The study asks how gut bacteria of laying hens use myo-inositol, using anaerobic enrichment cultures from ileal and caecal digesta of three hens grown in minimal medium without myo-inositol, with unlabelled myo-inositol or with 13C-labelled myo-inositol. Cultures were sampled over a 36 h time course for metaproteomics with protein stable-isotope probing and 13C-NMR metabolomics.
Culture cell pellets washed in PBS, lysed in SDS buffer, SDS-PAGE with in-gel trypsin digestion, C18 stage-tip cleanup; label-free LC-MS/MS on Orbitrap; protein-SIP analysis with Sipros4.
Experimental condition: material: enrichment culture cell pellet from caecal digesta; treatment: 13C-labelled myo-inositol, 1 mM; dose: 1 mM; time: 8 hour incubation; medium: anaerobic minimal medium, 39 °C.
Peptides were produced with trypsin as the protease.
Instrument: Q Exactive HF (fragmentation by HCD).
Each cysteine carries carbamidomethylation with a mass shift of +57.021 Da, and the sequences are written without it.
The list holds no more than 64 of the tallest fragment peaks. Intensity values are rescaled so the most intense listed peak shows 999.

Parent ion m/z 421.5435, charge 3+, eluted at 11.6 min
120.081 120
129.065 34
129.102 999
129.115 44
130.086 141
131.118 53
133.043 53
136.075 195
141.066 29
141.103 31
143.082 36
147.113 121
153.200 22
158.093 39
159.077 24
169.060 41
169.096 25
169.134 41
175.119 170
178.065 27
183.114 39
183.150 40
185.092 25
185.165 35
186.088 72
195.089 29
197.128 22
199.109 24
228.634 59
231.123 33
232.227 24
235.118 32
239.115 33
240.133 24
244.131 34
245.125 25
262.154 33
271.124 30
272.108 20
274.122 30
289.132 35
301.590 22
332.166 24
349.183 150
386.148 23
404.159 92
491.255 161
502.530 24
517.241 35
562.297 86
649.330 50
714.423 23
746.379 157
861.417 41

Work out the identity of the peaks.
y1 at 175.12, y5 at 491.26, y8 at 746.38, y3 at 349.18, int. CKD at 404.16, y6 at 562.30, immonium C(cam) at 133.04, y7 at 649.33, immonium R at 129.12, y9 at 861.42, y1-NH3 at 158.09, b4 at 517.24, y2 at 262.15, b2 at 274.12, y2-NH3 at 245.13

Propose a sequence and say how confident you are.
ICKDPSAAASSR (prob. 99%)

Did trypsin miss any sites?
The peptide has 1, after K3.

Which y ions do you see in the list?
y1, y2, y3, y5, y6, y7, y8 and y9.

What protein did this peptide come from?
HECT domain E3 ubiquitin protein ligase 3 (HECTD3, A0A8V1AC51), residues 46 to 57.

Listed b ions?
b2 and b4.